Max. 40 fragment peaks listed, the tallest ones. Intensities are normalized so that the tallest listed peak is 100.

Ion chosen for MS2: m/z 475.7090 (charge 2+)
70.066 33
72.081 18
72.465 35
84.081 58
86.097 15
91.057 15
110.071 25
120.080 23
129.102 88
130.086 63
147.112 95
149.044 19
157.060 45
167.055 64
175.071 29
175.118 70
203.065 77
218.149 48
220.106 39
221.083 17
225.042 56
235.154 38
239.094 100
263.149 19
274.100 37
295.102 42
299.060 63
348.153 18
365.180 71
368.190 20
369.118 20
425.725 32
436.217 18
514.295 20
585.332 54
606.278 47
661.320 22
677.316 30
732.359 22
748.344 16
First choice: SDAAMYHR, 0.98
Formula: C39H59N13O13S | Calculated mass: 949.4076 Da | Precursor mass error: -4.4 ppm | Backbone bonds with an ion: 4 of 7 | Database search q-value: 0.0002 | From protein: Uncharacterized protein (NITMOv2_3986, A0A0K2GHD6) | Species: Nitrospira moscoviensis | Neutral mass: 949.403 Da
Fragment matches:
175.118	y1
606.278	y4
677.316	y5
748.344	y6
203.065	b2
274.100	b3
175.071	a2
110.071	immonium H

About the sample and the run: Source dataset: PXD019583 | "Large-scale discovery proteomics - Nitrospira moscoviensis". The origin of the sample is Nitrospira moscoviensis. Sample conditions: run type: fraction series; strain: M-1; genome: NZ_CP011801.1; material: cells; medium: NOB mineral salts medium with nitrite; setting: membrane bioreactor, steady state; extract: soluble protein fraction, high pH reversed-phase fractionated; fraction: high pH fraction 2. Digested with trypsin. The instrument used was Q Exactive.